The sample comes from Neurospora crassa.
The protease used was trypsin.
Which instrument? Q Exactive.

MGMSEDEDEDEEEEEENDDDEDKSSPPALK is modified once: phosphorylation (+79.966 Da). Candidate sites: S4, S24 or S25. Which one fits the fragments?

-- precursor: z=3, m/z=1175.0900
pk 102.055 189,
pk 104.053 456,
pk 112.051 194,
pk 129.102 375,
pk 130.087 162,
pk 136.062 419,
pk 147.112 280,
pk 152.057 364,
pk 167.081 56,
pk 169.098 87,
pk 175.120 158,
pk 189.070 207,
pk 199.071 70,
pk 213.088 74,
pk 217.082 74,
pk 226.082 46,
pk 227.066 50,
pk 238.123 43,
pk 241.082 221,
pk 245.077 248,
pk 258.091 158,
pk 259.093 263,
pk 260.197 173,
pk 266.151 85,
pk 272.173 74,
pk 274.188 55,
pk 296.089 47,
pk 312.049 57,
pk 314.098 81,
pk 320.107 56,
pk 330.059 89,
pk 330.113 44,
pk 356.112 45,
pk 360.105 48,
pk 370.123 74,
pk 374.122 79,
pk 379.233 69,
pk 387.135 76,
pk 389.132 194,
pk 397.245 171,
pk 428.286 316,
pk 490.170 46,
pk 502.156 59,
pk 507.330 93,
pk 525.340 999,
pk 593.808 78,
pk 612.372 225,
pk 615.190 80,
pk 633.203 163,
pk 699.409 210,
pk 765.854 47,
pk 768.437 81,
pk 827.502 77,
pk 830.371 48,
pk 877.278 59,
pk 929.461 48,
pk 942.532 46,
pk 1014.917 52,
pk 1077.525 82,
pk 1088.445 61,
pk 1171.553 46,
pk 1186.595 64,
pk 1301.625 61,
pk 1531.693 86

site: S4 | peptide: MGMS[Phospho]EDEDEDEEEEEENDDDEDKSSPPALK. There is a fit between y11++ at 593.808, y7+ at 699.409 and y8+ at 827.502 and S4, and none between y11++ at 593.808, y7+ at 699.409 and y8+ at 827.502 and S24. Localization to S4 is in line with y11++ at 593.808, y6+ at 612.372 and y7+ at 699.409; localization to S25 is not.

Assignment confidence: 0.99
Marked peaks: y1+ = 147.112; y2+ = 260.197; y4+ = 428.286; y5+ = 525.340; y6+ = 612.372; y7+ = 699.409; y8+ = 827.502; y9+ = 942.532; y11+ = 1186.595; y11++ = 593.808; y12+ = 1301.625; y14++ = 765.854; y15++ = 830.371; y19++ = 1088.445; b2+ = 189.070; b3+ = 320.107; y1-H2O+ = 129.102; y1-NH3+ = 130.087; y18-H2O++ = 1014.917; b4-H3PO4+ = 389.132; b6-H3PO4+ = 633.203; b8-H3PO4+ = 877.278; internal PA = 169.098; internal ED-CO = 217.082; internal ED-H2O = 227.066; internal EE-H2O = 241.082; internal ED = 245.077; internal EE = 259.093; internal PPA = 266.151; internal EDE-H2O = 356.112; internal DED = 360.105; internal EDE = 374.122; internal PPAL = 379.233; imm E = 102.055; imm M = 104.053